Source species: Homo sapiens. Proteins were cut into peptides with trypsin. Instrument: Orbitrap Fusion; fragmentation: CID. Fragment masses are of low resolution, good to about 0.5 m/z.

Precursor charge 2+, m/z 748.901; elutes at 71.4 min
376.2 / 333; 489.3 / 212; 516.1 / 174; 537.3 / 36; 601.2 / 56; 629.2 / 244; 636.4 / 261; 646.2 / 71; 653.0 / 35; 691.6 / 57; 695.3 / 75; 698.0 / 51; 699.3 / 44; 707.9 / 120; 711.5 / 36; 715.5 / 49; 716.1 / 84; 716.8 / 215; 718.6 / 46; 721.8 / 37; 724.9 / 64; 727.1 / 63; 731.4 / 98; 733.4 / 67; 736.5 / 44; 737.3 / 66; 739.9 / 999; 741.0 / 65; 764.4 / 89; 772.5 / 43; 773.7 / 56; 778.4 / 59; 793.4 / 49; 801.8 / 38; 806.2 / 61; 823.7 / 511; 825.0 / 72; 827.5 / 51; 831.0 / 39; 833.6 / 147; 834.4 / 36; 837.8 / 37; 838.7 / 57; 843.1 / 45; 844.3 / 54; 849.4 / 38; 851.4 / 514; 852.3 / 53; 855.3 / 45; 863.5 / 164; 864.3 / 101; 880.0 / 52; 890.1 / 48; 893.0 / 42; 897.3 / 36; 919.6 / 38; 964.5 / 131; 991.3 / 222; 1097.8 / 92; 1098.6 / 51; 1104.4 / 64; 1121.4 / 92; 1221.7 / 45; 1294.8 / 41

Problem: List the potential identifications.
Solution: QM[Oxidation]EQISQFLK[TMT6plex] (confidence 99%)

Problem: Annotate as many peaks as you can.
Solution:
- 739.9: precursor-H2O++
- 851.4: y5
- 376.2: y1
- 636.4: y3
- 629.2: b5-NH3
- 991.3: b8-NH3
- 489.3: y2
- 516.1: b4-NH3
- 964.5: y6
- 1121.4: b9
- 764.4: y4
- 716.1: b6-NH3
- 646.2: b5
- 1104.4: b9-NH3
- 844.3: b7-NH3
- 852.3: y5 M+1
- 1221.7: y8

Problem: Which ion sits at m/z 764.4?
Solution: That's y4 at m/z 764.4, in other words the last 4 residues (QFLK), charge 1+.

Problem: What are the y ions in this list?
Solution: y1, y2, y3, y4, y5, y6 and y8.

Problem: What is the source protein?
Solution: Transgelin-3 (TAGLN3, Q9UI15), residues 89 to 98.

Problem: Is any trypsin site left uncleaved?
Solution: No site was missed.